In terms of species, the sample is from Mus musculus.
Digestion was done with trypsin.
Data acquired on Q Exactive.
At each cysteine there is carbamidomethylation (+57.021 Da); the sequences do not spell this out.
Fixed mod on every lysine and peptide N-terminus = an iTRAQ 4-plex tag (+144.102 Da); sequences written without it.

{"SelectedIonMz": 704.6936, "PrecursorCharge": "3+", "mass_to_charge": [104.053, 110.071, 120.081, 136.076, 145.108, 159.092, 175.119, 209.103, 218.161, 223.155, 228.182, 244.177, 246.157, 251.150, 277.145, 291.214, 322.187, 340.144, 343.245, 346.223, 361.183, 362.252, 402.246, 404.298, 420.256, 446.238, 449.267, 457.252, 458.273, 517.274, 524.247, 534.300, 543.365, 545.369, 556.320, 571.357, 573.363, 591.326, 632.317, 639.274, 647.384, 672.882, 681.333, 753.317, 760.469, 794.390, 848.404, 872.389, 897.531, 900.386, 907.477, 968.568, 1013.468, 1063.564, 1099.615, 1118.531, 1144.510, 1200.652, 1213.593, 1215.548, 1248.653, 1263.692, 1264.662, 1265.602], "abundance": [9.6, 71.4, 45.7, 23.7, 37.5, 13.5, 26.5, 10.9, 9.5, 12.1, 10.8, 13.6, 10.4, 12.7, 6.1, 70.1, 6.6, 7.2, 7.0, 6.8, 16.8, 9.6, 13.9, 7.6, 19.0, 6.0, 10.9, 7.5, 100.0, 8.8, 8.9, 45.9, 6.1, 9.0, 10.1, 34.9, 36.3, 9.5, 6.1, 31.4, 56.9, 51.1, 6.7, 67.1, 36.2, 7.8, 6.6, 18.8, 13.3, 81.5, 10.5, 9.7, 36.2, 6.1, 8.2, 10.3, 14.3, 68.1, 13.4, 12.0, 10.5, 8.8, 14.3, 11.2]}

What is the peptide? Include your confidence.
1. TDYDNFLMAHLINEK 0.99

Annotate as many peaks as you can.
291.214 -> y1 +K, 420.256 -> y2 +E, 534.300 -> y3 +N, 647.384 -> y4 +I, 760.469 -> y5 +L, 897.531 -> y6 +H, 449.267 -> y6++, 968.568 -> y7 +A, 1099.615 -> y8 +M, 246.157 -> b1 +T, 361.183 -> b2 +D, 524.247 -> b3 +Y, 639.274 -> b4 +D, 753.317 -> b5 +N, 900.386 -> b6 +F, 1013.468 -> b7 +L, 1144.510 -> b8 +M, 1215.548 -> b9 +A, 402.246 -> y2-H2O, 517.274 -> y3-NH3, 218.161 -> a1, 872.389 -> a6, 209.103 -> internal AH, 223.155 -> internal HL-CO, 251.150 -> internal HL, 322.187 -> internal AHL, 340.144 -> internal MAH, 104.053 -> Imm-M, 110.071 -> Imm-H, 120.081 -> Imm-F, 136.076 -> Imm-Y, 145.108 -> tag ion